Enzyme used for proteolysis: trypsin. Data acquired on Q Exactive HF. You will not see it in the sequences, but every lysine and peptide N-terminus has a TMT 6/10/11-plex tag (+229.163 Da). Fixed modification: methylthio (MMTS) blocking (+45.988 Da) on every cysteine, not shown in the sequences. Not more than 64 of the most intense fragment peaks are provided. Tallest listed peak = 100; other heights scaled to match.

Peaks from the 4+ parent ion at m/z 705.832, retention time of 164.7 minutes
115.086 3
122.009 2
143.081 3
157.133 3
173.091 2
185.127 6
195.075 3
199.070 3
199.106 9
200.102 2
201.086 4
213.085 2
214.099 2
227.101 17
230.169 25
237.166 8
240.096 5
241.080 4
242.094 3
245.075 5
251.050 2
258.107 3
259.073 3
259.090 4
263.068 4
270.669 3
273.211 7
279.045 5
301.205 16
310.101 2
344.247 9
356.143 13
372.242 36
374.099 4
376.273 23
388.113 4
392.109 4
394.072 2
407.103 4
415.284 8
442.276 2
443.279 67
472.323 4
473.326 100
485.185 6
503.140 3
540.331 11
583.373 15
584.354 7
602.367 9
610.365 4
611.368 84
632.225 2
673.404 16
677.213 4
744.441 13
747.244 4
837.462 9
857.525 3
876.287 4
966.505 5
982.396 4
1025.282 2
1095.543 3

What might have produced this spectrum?
AAAPAPEEEM(ox)DECEQALAAEPK
P(correct): 99%

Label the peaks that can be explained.
m/z 115.086: internal AA-CO
m/z 143.081: internal AA
m/z 157.133: internal AL-CO
m/z 173.091: internal AE-CO
m/z 185.127: internal AL
m/z 199.106: internal PE-CO
m/z 200.102: internal QA
m/z 201.086: internal AE
m/z 227.101: internal PE
m/z 230.169: whole tag
m/z 237.166: y2²⁺
m/z 240.096: internal EQ-H2O
m/z 241.080: internal EE-H2O
m/z 245.075: internal DE
m/z 251.050: internal EC-CO
m/z 258.107: internal EQ
m/z 259.090: internal EE
m/z 263.068: internal M(ox)D
m/z 273.211: a1
m/z 279.045: internal EC
m/z 301.205: b1
m/z 344.247: a2
m/z 356.143: internal PEE
m/z 372.242: b2
m/z 374.099: internal EM(ox)D-H2O
m/z 376.273: y1
m/z 392.109: internal EM(ox)D
m/z 394.072: internal DEC
m/z 407.103: internal CEQ
m/z 415.284: a3
m/z 443.279: b3
m/z 473.326: y2
m/z 485.185: internal PEEE
m/z 540.331: b4
m/z 583.373: a5
m/z 584.354: y3-H2O
m/z 602.367: y3
m/z 611.368: b5
m/z 673.404: y4
m/z 744.441: y5
m/z 747.244: internal PEEEM(ox)D
m/z 837.462: b7
m/z 857.525: y6
m/z 966.505: b8
m/z 1095.543: b9